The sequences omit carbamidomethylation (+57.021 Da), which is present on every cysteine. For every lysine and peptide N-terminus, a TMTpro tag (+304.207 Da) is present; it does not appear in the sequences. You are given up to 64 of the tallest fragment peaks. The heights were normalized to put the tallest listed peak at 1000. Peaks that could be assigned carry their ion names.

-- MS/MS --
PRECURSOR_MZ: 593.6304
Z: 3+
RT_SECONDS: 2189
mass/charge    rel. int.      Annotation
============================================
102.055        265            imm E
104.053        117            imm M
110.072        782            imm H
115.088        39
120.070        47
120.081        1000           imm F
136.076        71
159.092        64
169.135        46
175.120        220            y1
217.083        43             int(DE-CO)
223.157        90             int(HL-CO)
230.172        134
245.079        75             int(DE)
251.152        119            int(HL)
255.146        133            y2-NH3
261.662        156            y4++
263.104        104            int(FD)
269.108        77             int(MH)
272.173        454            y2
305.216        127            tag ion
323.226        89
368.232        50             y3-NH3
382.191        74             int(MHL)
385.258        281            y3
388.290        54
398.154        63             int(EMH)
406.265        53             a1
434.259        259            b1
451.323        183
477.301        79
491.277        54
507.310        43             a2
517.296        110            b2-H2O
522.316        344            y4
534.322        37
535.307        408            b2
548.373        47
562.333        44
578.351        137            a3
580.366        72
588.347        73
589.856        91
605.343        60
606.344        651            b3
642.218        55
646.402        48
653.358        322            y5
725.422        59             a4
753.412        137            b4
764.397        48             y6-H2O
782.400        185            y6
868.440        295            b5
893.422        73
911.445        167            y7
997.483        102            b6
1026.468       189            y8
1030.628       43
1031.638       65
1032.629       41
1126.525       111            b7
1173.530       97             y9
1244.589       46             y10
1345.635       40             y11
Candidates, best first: {"ETAFDEEMHLPR": "99%"}
Elemental formula: C71[13C]7H120N18[15N]2O25S; Calculated monoisotopic mass: 1777.8630 Da; Precursor error: +3.6 ppm; Explained intensity: 83%; Bonds covered: 11 of 11; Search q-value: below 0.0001; Organism: Mus musculus; Residues whose order the peaks leave open: none

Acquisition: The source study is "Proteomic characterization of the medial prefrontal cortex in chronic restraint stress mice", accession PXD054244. Material from Mus musculus was analysed. Conditions of this sample: material: medial prefrontal cortex. Digestion: trypsin. Note that the instrument was Orbitrap Fusion Lumos.